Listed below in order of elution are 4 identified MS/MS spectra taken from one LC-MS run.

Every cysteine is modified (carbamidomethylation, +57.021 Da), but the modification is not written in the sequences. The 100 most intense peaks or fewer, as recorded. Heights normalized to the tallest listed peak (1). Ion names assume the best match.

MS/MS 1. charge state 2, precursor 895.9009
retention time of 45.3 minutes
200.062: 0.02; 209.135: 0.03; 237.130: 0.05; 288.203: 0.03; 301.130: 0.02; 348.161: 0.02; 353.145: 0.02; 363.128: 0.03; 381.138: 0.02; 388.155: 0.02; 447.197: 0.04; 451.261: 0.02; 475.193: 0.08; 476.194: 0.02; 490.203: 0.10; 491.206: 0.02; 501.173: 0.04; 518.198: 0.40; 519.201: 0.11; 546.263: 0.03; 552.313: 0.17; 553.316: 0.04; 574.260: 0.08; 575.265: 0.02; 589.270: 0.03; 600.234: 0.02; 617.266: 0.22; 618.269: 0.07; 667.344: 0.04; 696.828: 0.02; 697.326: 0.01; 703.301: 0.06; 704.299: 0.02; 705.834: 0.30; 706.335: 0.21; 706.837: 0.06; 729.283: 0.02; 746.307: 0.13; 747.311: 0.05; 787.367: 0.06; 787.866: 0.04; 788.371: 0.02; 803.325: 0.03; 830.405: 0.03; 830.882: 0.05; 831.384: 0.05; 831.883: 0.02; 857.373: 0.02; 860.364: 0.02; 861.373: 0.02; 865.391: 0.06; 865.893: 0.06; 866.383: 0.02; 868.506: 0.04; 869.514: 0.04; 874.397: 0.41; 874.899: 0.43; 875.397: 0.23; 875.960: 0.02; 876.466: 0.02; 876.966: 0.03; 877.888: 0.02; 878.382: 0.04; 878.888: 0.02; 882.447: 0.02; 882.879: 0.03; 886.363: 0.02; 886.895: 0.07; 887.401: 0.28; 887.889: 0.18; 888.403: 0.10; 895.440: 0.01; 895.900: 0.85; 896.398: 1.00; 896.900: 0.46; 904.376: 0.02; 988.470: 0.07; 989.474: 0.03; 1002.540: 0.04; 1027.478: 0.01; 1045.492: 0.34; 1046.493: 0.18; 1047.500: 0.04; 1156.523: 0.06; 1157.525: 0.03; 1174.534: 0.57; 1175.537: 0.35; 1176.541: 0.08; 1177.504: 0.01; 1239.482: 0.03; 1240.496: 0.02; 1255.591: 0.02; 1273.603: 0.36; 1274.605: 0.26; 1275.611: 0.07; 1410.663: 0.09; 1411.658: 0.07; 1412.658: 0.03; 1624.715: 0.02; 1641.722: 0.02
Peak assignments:
| m/z | ion |
|---|---|
| 288.203 | y(2) |
| 451.261 | y(3) |
| 552.313 | y(4) |
| 667.344 | y(5) |
| 830.405 | y(6) |
| 988.470 | y(8) |
| 1045.492 | y(9) |
| 1174.534 | y(10) |
| 1273.603 | y(11) |
| 1410.663 | y(12) |
| 705.834 | y(12)++ |
| 787.367 | y(13)++ |
| 830.882 | y(14)++ |
| 381.138 | b(3) |
| 518.198 | b(4) |
| 617.266 | b(5) |
| 746.307 | b(6) |
| 803.325 | b(7) |
| 904.376 | b(8) |
| 1239.482 | b(11) |
| 1027.478 | y(9)-H2O |
| 1156.523 | y(10)-H2O |
| 1255.591 | y(11)-H2O |
| 696.828 | y(12)-H2O++ |
| 363.128 | b(3)-H2O |
| 886.363 | b(8)-H2O |
| 353.145 | a(3) |
| 490.203 | a(4) |
| 589.270 | a(5) |
| 886.895 | parent-H2O++ |
| 895.900 | parent++ |
| 301.130 | internal YH |
| 491.206 | a(4) 13C |
| 519.201 | b(4) 13C |
| 553.316 | y(4) 13C |
| 618.269 | b(5) 13C |
| 697.326 | y(12)-H2O++ 13C |
| 706.335 | y(12)++ 13C |
| 706.837 | y(12)++ 13C2 |
| 747.311 | b(6) 13C |
| 787.866 | y(13)++ 13C |
| 788.371 | y(13)++ 13C2 |
| 831.384 | y(14)++ 13C |
| 831.883 | y(14)++ 13C2 |
| 896.398 | parent++ 13C |
| 896.900 | parent++ 13C2 |
| 989.474 | y(8) 13C |
| 1046.493 | y(9) 13C |
| 1047.500 | y(9) 13C2 |
| 1157.525 | y(10)-H2O 13C |
| 1175.537 | y(10) 13C |
| 1176.541 | y(10) 13C2 |
| 1274.605 | y(11) 13C |
| 1275.611 | y(11) 13C2 |
| 1411.658 | y(12) 13C |
| 1412.658 | y(12) 13C2 |
Proposed sequence: [Carbamyl]-SSYHVEGTGYDTYLR (confidence 99%)
Molecular formula: C78H111N21O28
Backbone bonds with an ion: 13 of 14
Protein match: FHF complex subunit HOOK interacting protein 2A (FHIP2A, Q5W0V3)
Position in protein: 582-596

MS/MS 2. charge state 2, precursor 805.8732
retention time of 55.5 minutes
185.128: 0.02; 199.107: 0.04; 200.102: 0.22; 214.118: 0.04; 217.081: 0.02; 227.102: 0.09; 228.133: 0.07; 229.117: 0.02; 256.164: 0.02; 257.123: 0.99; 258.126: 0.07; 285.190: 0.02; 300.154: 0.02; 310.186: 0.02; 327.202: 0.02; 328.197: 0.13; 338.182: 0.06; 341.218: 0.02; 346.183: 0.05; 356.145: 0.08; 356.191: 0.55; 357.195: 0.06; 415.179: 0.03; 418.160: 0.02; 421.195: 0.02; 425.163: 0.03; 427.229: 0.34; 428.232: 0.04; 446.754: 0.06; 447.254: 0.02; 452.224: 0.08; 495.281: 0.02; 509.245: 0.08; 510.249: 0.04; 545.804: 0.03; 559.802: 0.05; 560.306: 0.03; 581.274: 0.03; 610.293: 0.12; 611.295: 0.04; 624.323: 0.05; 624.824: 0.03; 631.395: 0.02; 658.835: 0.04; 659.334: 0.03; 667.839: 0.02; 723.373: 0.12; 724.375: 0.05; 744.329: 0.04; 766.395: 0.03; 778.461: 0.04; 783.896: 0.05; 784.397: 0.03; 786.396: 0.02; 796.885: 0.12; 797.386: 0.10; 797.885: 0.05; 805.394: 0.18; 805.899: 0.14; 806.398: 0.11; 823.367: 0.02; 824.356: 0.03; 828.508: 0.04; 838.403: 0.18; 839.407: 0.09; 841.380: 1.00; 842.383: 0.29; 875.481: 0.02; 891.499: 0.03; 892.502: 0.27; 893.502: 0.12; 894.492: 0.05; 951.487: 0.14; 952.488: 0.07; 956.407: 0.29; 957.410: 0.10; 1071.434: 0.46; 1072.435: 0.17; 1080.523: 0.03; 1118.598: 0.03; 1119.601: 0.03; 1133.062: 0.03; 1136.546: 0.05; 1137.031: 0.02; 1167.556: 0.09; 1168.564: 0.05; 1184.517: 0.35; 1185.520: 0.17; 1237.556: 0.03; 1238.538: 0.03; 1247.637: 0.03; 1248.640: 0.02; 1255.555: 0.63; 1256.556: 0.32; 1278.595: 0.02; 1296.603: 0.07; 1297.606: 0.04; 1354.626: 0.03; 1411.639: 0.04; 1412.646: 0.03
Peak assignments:
| m/z | ion |
|---|---|
| 338.182 | y(2) |
| 452.224 | y(3) |
| 744.329 | y(5) |
| 841.380 | y(6) |
| 956.407 | y(7) |
| 1071.434 | y(8) |
| 1184.517 | y(9) |
| 1255.555 | y(10) |
| 1354.626 | y(11) |
| 1411.639 | y(12) |
| 200.102 | b(2) |
| 257.123 | b(3) |
| 356.191 | b(4) |
| 427.229 | b(5) |
| 823.367 | y(6)-H2O |
| 824.356 | y(6)-NH3 |
| 1238.538 | y(10)-NH3 |
| 328.197 | a(4) |
| 185.128 | internal AL |
| 228.133 | internal GVA |
| 229.117 | internal LD |
| 256.164 | internal VGV |
| 300.154 | internal ALD |
| 327.202 | internal VGVA |
| 341.218 | internal GVAL |
| 415.179 | internal ALDD |
| 258.126 | b(3) 13C |
| 357.195 | b(4) 13C |
| 428.232 | b(5) 13C |
| 842.383 | y(6) 13C |
| 957.410 | y(7) 13C |
| 1072.435 | y(8) 13C |
| 1185.520 | y(9) 13C |
| 1256.556 | y(10) 13C |
| 1412.646 | y(12) 13C |
Proposed sequence: [Carbamyl]-GVGVALDDPYENYR (confidence 99%)
Molecular formula: C70H103N19O25
Backbone bonds with an ion: 10 of 13
Protein match: Calcium homeostasis endoplasmic reticulum protein (CHERP, Q8IWX8)
Position in protein: 885-898

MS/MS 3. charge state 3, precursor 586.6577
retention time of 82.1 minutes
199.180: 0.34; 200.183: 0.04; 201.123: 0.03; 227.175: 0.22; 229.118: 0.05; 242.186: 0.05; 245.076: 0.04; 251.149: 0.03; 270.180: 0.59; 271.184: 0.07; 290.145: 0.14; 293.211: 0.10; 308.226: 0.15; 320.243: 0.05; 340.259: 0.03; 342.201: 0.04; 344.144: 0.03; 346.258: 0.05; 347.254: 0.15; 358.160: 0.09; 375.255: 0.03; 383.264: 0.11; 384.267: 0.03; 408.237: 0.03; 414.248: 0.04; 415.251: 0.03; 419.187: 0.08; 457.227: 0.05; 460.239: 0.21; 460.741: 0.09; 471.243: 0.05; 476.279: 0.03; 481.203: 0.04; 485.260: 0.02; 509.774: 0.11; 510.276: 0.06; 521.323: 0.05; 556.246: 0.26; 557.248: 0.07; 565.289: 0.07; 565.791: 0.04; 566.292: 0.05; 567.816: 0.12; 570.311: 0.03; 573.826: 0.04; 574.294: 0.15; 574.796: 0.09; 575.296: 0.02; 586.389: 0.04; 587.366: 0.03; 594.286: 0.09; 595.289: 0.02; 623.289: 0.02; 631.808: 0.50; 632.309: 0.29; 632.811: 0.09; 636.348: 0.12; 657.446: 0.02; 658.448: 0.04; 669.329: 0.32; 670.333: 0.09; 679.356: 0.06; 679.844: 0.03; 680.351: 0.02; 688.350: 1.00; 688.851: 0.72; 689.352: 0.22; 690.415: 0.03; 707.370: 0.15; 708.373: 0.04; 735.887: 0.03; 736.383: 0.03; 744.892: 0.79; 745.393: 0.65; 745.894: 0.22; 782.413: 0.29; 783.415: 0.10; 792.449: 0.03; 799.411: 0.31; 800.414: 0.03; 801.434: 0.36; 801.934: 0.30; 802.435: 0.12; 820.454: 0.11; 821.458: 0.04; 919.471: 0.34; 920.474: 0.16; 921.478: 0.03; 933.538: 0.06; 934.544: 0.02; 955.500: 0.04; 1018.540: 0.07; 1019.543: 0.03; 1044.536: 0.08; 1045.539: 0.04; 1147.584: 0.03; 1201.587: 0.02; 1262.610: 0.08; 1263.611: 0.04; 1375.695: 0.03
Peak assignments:
| m/z | ion |
|---|---|
| 290.145 | y(2) |
| 419.187 | y(3) |
| 556.246 | y(4) |
| 669.329 | y(5) |
| 782.413 | y(6) |
| 919.471 | y(7) |
| 460.239 | y(7)++ |
| 1018.540 | y(8) |
| 509.774 | y(8)++ |
| 1147.584 | y(9) |
| 574.294 | y(9)++ |
| 1262.610 | y(10) |
| 631.808 | y(10)++ |
| 1375.695 | y(11) |
| 688.350 | y(11)++ |
| 744.892 | y(12)++ |
| 801.434 | y(13)++ |
| 270.180 | b(2) |
| 383.264 | b(3) |
| 565.289 | y(9)-H2O++ |
| 623.289 | y(10)-NH3++ |
| 735.887 | y(12)-H2O++ |
| 736.383 | y(12)-NH3++ |
| 242.186 | a(2) |
| 199.180 | internal LI-CO |
| 201.123 | internal LD-CO |
| 227.175 | internal LI |
| 229.118 | internal LD |
| 245.076 | internal DE |
| 251.149 | internal HL |
| 340.259 | internal LIL |
| 342.201 | internal ILD |
| 344.144 | internal DEV |
| 358.160 | internal LDE |
| 457.227 | internal LDEV |
| 471.243 | internal ILDE |
| 481.203 | internal DEVH |
| 200.183 | internal LI-CO 13C |
| 271.184 | b(2) 13C |
| 384.267 | b(3) 13C |
| 460.741 | y(7)++ 13C |
| 510.276 | y(8)++ 13C |
| 557.248 | y(4) 13C |
| 565.791 | y(9)-H2O++ 13C |
| 566.292 | y(9)-H2O++ 13C2 |
| 574.796 | y(9)++ 13C |
| 575.296 | y(9)++ 13C2 |
| 632.309 | y(10)++ 13C |
| 632.811 | y(10)++ 13C2 |
| 670.333 | y(5) 13C |
| 688.851 | y(11)++ 13C |
| 689.352 | y(11)++ 13C2 |
| 745.393 | y(12)++ 13C |
| 745.894 | y(12)++ 13C2 |
| 783.415 | y(6) 13C |
| 801.934 | y(13)++ 13C |
| 802.435 | y(13)++ 13C2 |
| 920.474 | y(7) 13C |
| 921.478 | y(7) 13C2 |
| 1019.543 | y(8) 13C |
| 1263.611 | y(10) 13C |
Proposed sequence: [Carbamyl]-LLILDEVHLLHEDR (confidence 99%)
Molecular formula: C78H128N22O24
Backbone bonds with an ion: 12 of 13
Protein match: Activating signal cointegrator 1 complex subunit 3 (ASCC3, Q8N3C0)
Position in protein: 607-620

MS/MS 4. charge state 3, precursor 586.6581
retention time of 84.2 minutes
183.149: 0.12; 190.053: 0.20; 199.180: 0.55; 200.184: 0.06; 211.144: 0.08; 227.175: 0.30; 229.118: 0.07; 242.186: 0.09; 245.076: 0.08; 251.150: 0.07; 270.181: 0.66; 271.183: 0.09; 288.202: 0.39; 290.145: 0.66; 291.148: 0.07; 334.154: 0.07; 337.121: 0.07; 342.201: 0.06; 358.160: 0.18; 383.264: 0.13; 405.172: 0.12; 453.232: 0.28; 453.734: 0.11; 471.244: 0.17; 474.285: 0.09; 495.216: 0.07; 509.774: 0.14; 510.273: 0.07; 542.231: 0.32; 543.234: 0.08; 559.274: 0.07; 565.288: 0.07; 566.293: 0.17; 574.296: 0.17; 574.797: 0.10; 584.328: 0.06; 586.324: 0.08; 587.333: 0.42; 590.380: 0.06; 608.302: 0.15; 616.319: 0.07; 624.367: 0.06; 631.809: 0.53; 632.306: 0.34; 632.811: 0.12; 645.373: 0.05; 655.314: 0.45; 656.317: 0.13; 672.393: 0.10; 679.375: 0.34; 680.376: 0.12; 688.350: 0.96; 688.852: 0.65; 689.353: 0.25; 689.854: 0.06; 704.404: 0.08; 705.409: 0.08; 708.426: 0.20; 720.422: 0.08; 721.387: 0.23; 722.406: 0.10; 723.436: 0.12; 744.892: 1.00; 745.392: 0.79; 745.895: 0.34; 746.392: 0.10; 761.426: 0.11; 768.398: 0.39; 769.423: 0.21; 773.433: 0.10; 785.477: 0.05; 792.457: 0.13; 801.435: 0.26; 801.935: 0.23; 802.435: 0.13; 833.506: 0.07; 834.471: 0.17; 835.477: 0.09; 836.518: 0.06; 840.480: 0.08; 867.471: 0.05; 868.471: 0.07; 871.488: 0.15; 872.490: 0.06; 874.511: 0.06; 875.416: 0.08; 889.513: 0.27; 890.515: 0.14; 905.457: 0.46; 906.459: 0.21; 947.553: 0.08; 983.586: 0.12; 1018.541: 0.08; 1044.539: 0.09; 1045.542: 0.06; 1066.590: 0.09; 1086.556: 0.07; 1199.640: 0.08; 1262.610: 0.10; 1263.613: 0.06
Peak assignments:
| m/z | ion |
|---|---|
| 290.145 | y(2) |
| 405.172 | y(3) |
| 542.231 | y(4) |
| 655.314 | y(5) |
| 768.398 | y(6) |
| 905.457 | y(7) |
| 453.232 | y(7)++ |
| 1018.541 | y(8) |
| 509.774 | y(8)++ |
| 574.296 | y(9)++ |
| 1262.610 | y(10) |
| 631.809 | y(10)++ |
| 688.350 | y(11)++ |
| 744.892 | y(12)++ |
| 801.435 | y(13)++ |
| 270.181 | b(2) |
| 383.264 | b(3) |
| 565.288 | y(9)-H2O++ |
| 722.406 | b(6)-H2O |
| 242.186 | a(2) |
| 199.180 | internal II-CO |
| 227.175 | internal II |
| 229.118 | internal LD |
| 245.076 | internal DE |
| 251.150 | internal IH |
| 342.201 | internal ILD |
| 358.160 | internal LDE |
| 471.244 | internal ILDE |
| 495.216 | internal DEIH |
| 200.184 | internal II-CO 13C |
| 271.183 | b(2) 13C |
| 291.148 | y(2) 13C |
| 453.734 | y(7)++ 13C |
| 510.273 | y(8)++ 13C |
| 543.234 | y(4) 13C |
| 574.797 | y(9)++ 13C |
| 632.306 | y(10)++ 13C |
| 632.811 | y(10)++ 13C2 |
| 656.317 | y(5) 13C |
| 688.852 | y(11)++ 13C |
| 689.353 | y(11)++ 13C2 |
| 689.854 | y(11)++ 13C3 |
| 745.392 | y(12)++ 13C |
| 745.895 | y(12)++ 13C2 |
| 746.392 | y(12)++ 13C3 |
| 801.935 | y(13)++ 13C |
| 802.435 | y(13)++ 13C2 |
| 906.459 | y(7) 13C |
| 1263.613 | y(10) 13C |
Proposed sequence: [Carbamyl]-LIILDEIHLLHDDR (confidence 99%)
Molecular formula: C78H128N22O24
Backbone bonds with an ion: 12 of 13
Protein match: U5 small nuclear ribonucleoprotein 200 kDa helicase (SNRNP200, O75643)
Position in protein: 611-624

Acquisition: The sample was taken from Homo sapiens. Recorded for this sample: strain: BT-474; material: cultured breast cancer cells; extract: full proteome, hydrophilic strong anion exchange fractionation; fraction: 23. Enzymatic digestion was performed using trypsin. Frag. method: HCD.